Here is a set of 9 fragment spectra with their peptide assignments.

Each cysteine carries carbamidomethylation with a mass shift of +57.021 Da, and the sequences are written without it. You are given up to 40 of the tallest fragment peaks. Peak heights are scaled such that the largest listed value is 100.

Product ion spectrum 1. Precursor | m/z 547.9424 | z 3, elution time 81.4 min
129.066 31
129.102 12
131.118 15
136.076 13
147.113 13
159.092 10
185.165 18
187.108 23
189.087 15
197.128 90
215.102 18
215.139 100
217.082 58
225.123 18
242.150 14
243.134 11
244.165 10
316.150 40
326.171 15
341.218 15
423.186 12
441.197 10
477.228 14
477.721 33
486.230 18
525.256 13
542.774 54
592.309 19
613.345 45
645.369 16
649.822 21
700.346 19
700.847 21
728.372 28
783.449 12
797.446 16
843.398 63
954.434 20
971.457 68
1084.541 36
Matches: {"EITDVLQDDFRYK": "near certain"}
Marked peaks: 215.139 -> a2; 971.457 -> y7; 843.398 -> y6; 217.082 -> internal-TD; 542.774 -> y8++; 613.345 -> y4; 316.150 -> internal-TDV; 1084.541 -> y8; 477.721 -> y7-NH3++; 728.372 -> y5; 187.108 -> internal-DV-CO; 700.847 -> y11++ 13C; 649.822 -> y10++; 954.434 -> y7-NH3; 592.309 -> y9++; 700.346 -> y11++; 225.123 -> b2-H2O; 215.102 -> internal-DV; 486.230 -> y7++; 326.171 -> b3-H2O; 189.087 -> internal-TD-CO; 341.218 -> internal-VLQ; 477.228 -> y7-H2O++; 242.150 -> internal-LQ; 136.076 -> imm(Y); 147.113 -> y1; 129.102 -> y1-H2O; 243.134 -> b2; 441.197 -> b4-H2O

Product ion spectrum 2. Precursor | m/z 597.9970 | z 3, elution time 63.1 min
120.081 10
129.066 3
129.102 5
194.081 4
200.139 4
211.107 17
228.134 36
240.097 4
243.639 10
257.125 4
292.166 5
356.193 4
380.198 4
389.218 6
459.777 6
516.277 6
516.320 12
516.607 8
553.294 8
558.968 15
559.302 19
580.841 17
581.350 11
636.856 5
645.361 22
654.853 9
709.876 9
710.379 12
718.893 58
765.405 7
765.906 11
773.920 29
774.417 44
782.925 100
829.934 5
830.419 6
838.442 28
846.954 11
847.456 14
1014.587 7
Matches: {"VQQFEELASRVTRTK": "near certain"}
Marked peaks: 782.925 -> y13++; 718.893 -> y12++; 774.417 -> y13-NH3++; 228.134 -> b2; 773.920 -> y13-H2O++; 838.442 -> y14-NH3++; 645.361 -> y11++; 211.107 -> b2-NH3; 580.841 -> y10++; 847.456 -> y14++ 13C; 516.320 -> y9++; 710.379 -> y12-NH3++; 846.954 -> y14++; 120.081 -> imm(F); 459.777 -> y8++; 129.102 -> y1-H2O; 200.139 -> a2; 356.193 -> b3; 257.125 -> internal-QQ

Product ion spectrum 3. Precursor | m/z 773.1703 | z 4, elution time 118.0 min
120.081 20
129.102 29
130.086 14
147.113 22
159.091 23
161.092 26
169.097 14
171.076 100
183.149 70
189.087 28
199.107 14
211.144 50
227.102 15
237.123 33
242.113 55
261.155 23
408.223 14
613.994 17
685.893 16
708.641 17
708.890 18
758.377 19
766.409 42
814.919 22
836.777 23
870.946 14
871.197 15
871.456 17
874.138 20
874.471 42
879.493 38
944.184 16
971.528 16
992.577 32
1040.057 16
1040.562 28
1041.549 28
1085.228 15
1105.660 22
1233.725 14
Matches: {"TSAPIISNNIHWGNTLHQLLIGTSLFNK": "near certain"}
Marked peaks: 171.076 -> b2-H2O; 183.149 -> internal-PI-CO; 242.113 -> b3-H2O; 211.144 -> internal-PI; 874.471 -> y23+++ 13C; 766.409 -> y7; 879.493 -> y8; 992.577 -> y9; 129.102 -> y1-H2O; 189.087 -> b2; 1040.562 -> y18++ 13C; 161.092 -> a2; 159.091 -> imm(W); 261.155 -> y2; 147.113 -> y1; 1105.660 -> y10; 874.138 -> y23+++; 120.081 -> imm(F); 685.893 -> y12++; 1040.057 -> y18++; 971.528 -> y17++; 944.184 -> y25+++; 408.223 -> y3; 130.086 -> y1-NH3; 1233.725 -> y11; 169.097 -> internal-AP

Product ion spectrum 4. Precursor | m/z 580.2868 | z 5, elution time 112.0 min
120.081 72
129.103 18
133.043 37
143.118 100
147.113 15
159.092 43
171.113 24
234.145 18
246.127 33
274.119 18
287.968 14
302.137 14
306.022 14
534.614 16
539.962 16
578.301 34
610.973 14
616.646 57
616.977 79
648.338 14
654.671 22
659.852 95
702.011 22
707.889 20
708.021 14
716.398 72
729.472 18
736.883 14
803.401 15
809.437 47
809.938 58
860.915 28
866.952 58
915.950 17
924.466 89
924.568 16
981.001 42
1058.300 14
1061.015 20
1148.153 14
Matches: {"GLTQEFTCIDDWLSSFRSRHNISK": "very likely"}
Marked peaks: 143.118 -> a2; 659.852 -> y11++; 924.466 -> y15++; 616.977 -> y15+++ 13C; 120.081 -> imm(F); 716.398 -> y12++; 866.952 -> y14++; 809.938 -> y13++ 13C; 616.646 -> y15+++; 809.437 -> y13++; 159.092 -> imm(W); 981.001 -> y16++; 133.043 -> imm(C(cam)); 578.301 -> y14+++; 171.113 -> b2; 707.889 -> y12-NH3++; 1061.015 -> y17++; 129.103 -> y1-H2O; 234.145 -> y2; 915.950 -> y15-NH3++; 539.962 -> y13+++; 147.113 -> y1

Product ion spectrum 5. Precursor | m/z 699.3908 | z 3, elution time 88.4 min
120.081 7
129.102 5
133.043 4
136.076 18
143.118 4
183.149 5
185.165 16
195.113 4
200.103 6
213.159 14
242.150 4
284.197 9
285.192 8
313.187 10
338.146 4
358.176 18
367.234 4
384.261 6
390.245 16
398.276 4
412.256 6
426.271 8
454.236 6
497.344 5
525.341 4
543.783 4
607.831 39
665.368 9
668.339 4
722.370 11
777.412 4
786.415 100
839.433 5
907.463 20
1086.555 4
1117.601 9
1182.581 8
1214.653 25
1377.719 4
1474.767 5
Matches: {"LVAAGLPPYPPLPAAYDSRK": "near certain"}
Marked peaks: 786.415 -> y14++; 607.831 -> y11++; 1214.653 -> y11; 907.463 -> y8; 136.076 -> imm(Y); 358.176 -> internal-PPY; 390.245 -> y3; 185.165 -> a2; 213.159 -> b2; 313.187 -> internal-AAGL; 1117.601 -> y10; 284.197 -> b3; 665.368 -> internal-PPYPPL; 200.103 -> internal-AAG; 412.256 -> b5; 454.236 -> y8++; 384.261 -> a5; 1474.767 -> y13; 129.102 -> y1-H2O; 497.344 -> a6; 525.341 -> b6; 777.412 -> y14-H2O++; 195.113 -> internal-PP; 242.150 -> internal-VAA; 668.339 -> y5; 1377.719 -> y12

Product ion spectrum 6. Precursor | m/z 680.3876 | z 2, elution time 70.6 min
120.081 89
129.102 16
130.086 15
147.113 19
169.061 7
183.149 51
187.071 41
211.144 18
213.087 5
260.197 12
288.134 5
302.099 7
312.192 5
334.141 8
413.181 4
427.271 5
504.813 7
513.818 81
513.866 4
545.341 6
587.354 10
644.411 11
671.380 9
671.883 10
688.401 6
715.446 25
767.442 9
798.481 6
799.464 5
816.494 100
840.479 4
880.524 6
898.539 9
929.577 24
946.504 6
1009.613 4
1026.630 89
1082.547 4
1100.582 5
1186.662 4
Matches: {"EGFPITAVREIK": "near certain"}
Marked peaks: 816.494 -> y7; 1026.630 -> y9; 120.081 -> imm(F); 513.818 -> y9++; 183.149 -> internal-PI-CO; 187.071 -> b2; 715.446 -> y6; 929.577 -> y8; 147.113 -> y1; 211.144 -> internal-PI; 129.102 -> y1-H2O; 130.086 -> y1-NH3; 260.197 -> y2; 644.411 -> y5; 671.883 -> p-H2O++ 13C; 587.354 -> y10++; 671.380 -> p-H2O++; 334.141 -> b3; 169.061 -> b2-H2O; 504.813 -> y9-H2O++; 545.341 -> y4; 798.481 -> y7-H2O; 1100.582 -> b10; 312.192 -> internal-PIT; 799.464 -> y7-NH3; 1009.613 -> y9-NH3; 413.181 -> b4-H2O

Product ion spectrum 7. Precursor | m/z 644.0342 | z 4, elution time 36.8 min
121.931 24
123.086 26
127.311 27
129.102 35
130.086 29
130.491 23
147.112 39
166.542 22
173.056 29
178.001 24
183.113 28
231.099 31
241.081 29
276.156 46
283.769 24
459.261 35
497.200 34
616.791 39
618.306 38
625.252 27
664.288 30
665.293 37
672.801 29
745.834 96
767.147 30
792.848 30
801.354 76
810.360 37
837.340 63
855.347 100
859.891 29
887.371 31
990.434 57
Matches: {"DGSVHETEVEEENKEQDNDLEK": "very likely"}
Marked peaks: 855.347 -> b8; 745.834 -> y12++; 801.354 -> y13-H2O++; 837.340 -> b8-H2O; 990.434 -> y8; 276.156 -> y2; 616.791 -> y10++; 147.112 -> y1; 618.306 -> y5; 810.360 -> y13++; 129.102 -> y1-H2O; 497.200 -> internal-HETE; 231.099 -> internal-ET; 173.056 -> b2; 859.891 -> y14++; 672.801 -> y11-NH3++; 130.086 -> y1-NH3; 625.252 -> b6

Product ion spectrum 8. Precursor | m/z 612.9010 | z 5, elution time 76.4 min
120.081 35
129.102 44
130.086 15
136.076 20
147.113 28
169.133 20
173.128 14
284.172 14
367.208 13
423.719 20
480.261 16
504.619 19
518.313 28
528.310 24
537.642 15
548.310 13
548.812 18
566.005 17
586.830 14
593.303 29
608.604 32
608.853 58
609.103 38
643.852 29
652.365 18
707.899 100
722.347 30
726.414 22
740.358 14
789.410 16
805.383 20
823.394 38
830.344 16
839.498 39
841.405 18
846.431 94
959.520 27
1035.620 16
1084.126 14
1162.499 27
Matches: {"EVRPEETVSMERYYFGQIGGNDEVKK": "very likely"}
Marked peaks: 846.431 -> y8; 129.102 -> y1-H2O; 823.394 -> b7-H2O; 120.081 -> imm(F); 722.347 -> b12++; 593.303 -> b5-H2O; 147.113 -> y1; 959.520 -> y9; 423.719 -> y8++; 136.076 -> imm(Y); 841.405 -> b7; 480.261 -> y9++; 789.410 -> y7; 130.086 -> y1-NH3; 740.358 -> b6; 367.208 -> b3-H2O

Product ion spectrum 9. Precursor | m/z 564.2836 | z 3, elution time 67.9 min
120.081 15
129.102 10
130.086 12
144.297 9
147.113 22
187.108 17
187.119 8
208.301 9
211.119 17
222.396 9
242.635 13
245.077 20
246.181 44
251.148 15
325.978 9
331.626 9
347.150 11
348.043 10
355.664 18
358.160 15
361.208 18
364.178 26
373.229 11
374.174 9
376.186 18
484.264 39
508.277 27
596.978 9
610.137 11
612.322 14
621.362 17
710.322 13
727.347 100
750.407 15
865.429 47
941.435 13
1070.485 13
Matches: {"ARQQQDVDELFDVK": "near certain"}
Marked peaks: 727.347 -> b6; 865.429 -> y7; 246.181 -> y2; 484.264 -> b4; 508.277 -> y4; 364.178 -> b6++; 147.113 -> y1; 245.077 -> internal-DE; 355.664 -> b6-NH3++; 376.186 -> internal-LFD; 361.208 -> y3; 211.119 -> b2-NH3; 621.362 -> y5; 750.407 -> y6; 358.160 -> internal-DEL; 120.081 -> imm(F); 612.322 -> b5; 941.435 -> b8; 1070.485 -> b9; 242.635 -> b4++; 710.322 -> b6-NH3; 130.086 -> y1-NH3; 129.102 -> y1-H2O

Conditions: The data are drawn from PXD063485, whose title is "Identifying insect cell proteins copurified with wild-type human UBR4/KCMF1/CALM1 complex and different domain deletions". The biological source of the sample is Trichoplusia ni. Conditions of this sample: strain: High Five cells; material: purified recombinant human UBR4/KCMF1/CALM1 complex with copurified insect proteins; extract: HisTrap affinity and size-exclusion purification. Proteolysis was carried out with trypsin. Spectra from Orbitrap Exploris 480, fragmentation method HCD.